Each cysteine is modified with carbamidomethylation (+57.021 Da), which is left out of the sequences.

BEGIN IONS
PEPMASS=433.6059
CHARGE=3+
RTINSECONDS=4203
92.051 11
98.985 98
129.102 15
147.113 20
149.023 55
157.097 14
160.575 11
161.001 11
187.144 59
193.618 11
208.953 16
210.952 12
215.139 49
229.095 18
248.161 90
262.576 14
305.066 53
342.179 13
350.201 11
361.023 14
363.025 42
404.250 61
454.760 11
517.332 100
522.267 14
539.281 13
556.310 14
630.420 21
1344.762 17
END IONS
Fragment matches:
| m/z | ion |
|---|---|
| 129.102 | y1-18 |
| 147.113 | y1 |
| 157.097 | int GV |
| 187.144 | a2 |
| 215.139 | b2 |
| 229.095 | int NN |
| 248.161 | y2 |
| 342.179 | int INN |
| 404.250 | y4 |
| 517.332 | y5 |
| 539.281 | b5-17 |
| 556.310 | b5 |
| 630.420 | y6 |
Leading candidate: TLINNLIIGVTK
Chance of being right: 99%
Monoisotopic mass: 1297.7969 Da
Bond coverage: 7 of 11
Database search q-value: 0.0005
Source protein: Large ribosomal subunit protein uL6 alpha-beta domain-containing protein (SMACR_04274, A0A8S9A2S4)
Organism: Sordaria macrospora
Neutral mass: 1297.796 Da
Order taken from the database: T1-L2, I3-N5, G9-V10

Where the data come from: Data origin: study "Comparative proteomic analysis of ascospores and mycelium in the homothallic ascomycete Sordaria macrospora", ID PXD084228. The sample was sourced from Sordaria macrospora. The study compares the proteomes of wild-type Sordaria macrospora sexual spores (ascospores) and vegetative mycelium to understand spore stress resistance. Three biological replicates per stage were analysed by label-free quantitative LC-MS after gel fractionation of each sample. Sample details: genotype: wild type; medium: SWG medium. The enzyme used for digestion was trypsin. Acquisition: HCD on Q Exactive HF.